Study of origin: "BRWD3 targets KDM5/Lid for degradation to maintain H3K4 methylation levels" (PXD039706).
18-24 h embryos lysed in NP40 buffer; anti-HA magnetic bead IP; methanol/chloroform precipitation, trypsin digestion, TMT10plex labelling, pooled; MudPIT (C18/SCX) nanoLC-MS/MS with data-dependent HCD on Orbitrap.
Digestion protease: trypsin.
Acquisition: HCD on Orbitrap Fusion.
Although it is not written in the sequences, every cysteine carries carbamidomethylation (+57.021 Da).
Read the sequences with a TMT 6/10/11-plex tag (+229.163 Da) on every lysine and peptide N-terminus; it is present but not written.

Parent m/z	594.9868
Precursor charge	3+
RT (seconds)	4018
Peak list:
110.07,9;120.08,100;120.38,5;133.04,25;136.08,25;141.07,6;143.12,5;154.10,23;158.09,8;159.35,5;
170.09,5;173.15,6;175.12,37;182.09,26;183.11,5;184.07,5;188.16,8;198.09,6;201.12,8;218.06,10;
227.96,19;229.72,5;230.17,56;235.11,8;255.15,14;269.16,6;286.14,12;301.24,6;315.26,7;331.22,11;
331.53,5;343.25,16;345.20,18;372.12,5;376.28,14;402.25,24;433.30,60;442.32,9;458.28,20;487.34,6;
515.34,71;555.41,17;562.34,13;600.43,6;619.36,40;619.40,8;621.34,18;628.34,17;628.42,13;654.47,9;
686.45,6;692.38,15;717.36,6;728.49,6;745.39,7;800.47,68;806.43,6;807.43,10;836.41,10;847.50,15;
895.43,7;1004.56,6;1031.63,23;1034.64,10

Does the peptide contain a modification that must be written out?
No modification to report.

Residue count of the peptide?
13 residues long.

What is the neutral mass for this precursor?
1781.939 Da; that is (m/z − 1.00728) times 3.

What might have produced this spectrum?
TAIIGDFGCGEGK
Probability: 99%

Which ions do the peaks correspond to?
y1 (376.28), y2 (433.30), y3 (562.34), y4 (619.36), y6 (836.41), b1 (331.22), b2 (402.25), b3 (515.34), b4 (628.42), b6 (800.47), b8 (1004.56), a3 (487.34), a4 (600.43), int GC (218.06), int IGD (286.14), Imm-F (120.08), Imm-C(cam) (133.04), tag ion (230.17)

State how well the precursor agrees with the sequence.
The calculated m/z comes out at 594.9869, for an error of -0.1 ppm.

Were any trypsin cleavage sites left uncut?
None were missed.